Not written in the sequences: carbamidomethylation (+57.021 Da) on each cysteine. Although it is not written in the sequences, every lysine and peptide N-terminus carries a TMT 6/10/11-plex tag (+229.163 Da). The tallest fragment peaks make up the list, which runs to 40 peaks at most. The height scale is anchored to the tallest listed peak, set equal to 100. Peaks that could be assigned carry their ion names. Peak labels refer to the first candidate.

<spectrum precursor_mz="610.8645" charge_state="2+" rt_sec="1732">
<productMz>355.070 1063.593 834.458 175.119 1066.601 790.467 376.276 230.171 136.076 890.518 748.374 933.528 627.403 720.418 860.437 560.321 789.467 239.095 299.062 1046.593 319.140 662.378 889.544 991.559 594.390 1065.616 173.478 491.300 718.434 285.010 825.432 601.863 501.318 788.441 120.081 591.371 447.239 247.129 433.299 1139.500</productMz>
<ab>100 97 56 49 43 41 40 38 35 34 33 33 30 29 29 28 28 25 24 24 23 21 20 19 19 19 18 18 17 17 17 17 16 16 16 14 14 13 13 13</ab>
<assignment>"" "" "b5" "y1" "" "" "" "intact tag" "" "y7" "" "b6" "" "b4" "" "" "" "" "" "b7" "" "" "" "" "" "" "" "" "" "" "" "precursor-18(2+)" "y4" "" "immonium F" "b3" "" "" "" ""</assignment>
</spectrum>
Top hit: TFLENVIR
Est. probability: 98%
Alternatives: nothing close
Mods: only the fixed ones
Chemical formula: C53[13C]4H94N13[15N]O15
Error: +1.4 ppm
Share of listed intensity explained: 28%
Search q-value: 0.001
Precursor neutral mass: 1219.714 Da

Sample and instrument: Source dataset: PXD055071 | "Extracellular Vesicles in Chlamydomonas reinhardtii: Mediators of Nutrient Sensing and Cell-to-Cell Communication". Taxon: Chlamydomonas reinhardtii. The protein sample was treated with trypsin for digestion. Instrument: Orbitrap Fusion (fragmentation by HCD).